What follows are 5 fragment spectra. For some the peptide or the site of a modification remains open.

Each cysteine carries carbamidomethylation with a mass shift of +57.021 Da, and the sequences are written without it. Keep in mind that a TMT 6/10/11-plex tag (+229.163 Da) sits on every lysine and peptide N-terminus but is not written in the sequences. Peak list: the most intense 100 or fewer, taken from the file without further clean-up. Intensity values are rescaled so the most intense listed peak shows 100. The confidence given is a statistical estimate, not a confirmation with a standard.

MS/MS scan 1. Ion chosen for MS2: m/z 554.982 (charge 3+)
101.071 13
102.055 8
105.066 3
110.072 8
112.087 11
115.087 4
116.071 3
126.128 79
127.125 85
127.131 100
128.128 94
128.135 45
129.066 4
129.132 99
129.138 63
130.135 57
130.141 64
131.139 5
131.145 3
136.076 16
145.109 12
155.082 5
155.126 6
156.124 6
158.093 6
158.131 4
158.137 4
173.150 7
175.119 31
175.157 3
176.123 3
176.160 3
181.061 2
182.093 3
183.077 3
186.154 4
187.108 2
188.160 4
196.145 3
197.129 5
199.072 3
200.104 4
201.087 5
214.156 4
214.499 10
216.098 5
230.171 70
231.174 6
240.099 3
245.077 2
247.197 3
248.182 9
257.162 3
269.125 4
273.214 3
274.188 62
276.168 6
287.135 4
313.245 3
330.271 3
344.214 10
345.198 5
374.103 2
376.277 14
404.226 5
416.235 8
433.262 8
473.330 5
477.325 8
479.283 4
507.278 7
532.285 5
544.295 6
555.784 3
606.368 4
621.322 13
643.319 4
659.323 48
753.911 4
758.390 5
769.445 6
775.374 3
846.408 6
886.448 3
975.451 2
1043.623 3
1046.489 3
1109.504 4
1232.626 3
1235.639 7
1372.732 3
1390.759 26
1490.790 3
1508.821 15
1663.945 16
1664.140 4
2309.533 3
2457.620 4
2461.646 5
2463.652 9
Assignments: [(175.119, "y1"), (274.188, "y2"), (344.214, "b1"), (507.278, "b2"), (621.322, "b3"), (158.093, "y1-NH3"), (257.162, "y2-NH3"), (1372.732, "b8-NH3"), (479.283, "a2"), (769.445, "int(PQAKD)"), (101.071, "Q immonium"), (112.087, "R-NH3 immonium"), (136.076, "Y immonium"), (230.171, "whole tag"), (126.128, "reporter ion"), (127.125, "reporter ion"), (127.131, "reporter ion"), (128.128, "reporter ion"), (128.135, "reporter ion"), (129.132, "reporter ion"), (129.138, "reporter ion"), (130.135, "reporter ion"), (130.141, "reporter ion"), (131.139, "reporter ion"), (131.145, "reporter ion"), (176.123, "y1 isotope"), (231.174, "whole tag isotope")]
Possible sequences:
1. NYNPQAKDVR 65%
2. something unlisted 35%

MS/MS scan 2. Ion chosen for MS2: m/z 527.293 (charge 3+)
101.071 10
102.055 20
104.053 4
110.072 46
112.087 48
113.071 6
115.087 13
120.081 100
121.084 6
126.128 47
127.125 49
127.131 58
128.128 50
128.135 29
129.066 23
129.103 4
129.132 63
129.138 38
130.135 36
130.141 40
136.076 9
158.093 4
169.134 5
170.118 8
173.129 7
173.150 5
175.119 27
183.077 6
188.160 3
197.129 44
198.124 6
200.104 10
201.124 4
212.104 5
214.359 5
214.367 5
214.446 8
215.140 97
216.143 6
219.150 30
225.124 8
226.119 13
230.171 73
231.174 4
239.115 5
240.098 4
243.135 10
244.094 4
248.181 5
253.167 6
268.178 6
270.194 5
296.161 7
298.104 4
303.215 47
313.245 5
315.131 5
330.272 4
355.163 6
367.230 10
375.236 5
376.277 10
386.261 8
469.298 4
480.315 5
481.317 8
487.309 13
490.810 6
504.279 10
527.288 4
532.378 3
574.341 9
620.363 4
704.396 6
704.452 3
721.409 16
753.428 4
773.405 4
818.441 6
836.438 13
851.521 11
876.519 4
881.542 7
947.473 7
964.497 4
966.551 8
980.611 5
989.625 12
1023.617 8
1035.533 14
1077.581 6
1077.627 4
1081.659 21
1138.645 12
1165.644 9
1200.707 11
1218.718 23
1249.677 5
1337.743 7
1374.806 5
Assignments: no ion series assigned
Possible sequences: no peptide assigned

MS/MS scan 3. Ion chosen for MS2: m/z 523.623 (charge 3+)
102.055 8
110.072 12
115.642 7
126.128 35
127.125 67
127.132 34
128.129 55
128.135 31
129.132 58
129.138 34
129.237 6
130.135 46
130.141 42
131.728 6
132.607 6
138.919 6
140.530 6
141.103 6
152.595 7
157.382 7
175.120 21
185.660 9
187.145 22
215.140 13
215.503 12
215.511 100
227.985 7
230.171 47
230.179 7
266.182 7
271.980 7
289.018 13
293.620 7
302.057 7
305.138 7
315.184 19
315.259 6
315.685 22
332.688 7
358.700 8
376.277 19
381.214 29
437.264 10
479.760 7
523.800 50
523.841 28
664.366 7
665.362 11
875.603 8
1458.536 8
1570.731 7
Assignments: no ion series assigned
Possible sequences: no confident match

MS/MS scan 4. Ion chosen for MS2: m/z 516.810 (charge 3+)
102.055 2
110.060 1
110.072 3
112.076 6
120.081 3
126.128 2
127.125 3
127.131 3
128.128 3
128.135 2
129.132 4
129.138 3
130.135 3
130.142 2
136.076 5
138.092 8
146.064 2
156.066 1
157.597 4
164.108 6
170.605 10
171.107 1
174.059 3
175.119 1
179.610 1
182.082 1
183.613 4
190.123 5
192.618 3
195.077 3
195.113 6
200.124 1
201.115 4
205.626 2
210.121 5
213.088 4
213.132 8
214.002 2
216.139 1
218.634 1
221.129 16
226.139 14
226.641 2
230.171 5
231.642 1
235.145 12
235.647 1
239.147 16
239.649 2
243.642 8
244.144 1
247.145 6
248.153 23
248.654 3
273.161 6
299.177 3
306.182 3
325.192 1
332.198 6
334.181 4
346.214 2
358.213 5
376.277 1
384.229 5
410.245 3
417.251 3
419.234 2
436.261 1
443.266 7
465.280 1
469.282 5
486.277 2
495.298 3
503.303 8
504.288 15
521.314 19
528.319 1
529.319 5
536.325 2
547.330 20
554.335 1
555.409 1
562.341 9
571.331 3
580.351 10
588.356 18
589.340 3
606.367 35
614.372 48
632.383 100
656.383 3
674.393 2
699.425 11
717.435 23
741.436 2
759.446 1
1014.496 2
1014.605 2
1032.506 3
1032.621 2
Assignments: no ion series assigned
Possible sequences: no peptide assigned

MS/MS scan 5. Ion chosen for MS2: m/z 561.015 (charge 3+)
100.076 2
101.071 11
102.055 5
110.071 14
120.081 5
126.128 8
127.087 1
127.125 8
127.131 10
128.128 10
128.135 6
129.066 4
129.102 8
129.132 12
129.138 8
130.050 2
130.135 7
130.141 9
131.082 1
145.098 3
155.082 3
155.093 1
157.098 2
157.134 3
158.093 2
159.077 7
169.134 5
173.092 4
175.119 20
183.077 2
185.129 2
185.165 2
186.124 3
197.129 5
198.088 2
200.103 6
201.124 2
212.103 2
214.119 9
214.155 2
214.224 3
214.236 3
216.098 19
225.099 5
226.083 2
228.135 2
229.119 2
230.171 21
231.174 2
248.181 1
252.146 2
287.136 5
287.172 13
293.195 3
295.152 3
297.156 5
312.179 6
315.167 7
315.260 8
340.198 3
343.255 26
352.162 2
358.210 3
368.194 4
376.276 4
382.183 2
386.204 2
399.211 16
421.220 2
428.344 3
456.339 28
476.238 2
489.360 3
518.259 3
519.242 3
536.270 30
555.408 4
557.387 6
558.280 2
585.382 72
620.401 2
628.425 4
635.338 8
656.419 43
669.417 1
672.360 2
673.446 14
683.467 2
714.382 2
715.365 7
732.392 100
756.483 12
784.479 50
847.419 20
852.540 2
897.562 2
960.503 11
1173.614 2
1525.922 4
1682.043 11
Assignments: [(175.119, "y1"), (669.417, "y5"), (343.255, "b1"), (456.339, "b2"), (555.408, "b3"), (683.467, "b4"), (158.093, "y1-NH3"), (315.260, "a1"), (428.344, "a2"), (101.071, "Q immonium"), (102.055, "E immonium"), (230.171, "whole tag"), (126.128, "reporter ion"), (127.125, "reporter ion"), (127.131, "reporter ion"), (128.128, "reporter ion"), (128.135, "reporter ion"), (129.132, "reporter ion"), (129.138, "reporter ion"), (130.135, "reporter ion"), (130.141, "reporter ion"), (231.174, "whole tag isotope")]
Possible sequences:
1. LLVQSIELQRPR 60%
2. something unlisted 40%

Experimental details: Source species: Homo sapiens. Digestion enzyme: trypsin. Mass spectrometer: Q Exactive HF-X. Fragment peaks have been charge-reduced to 1+ wherever their charge could be determined.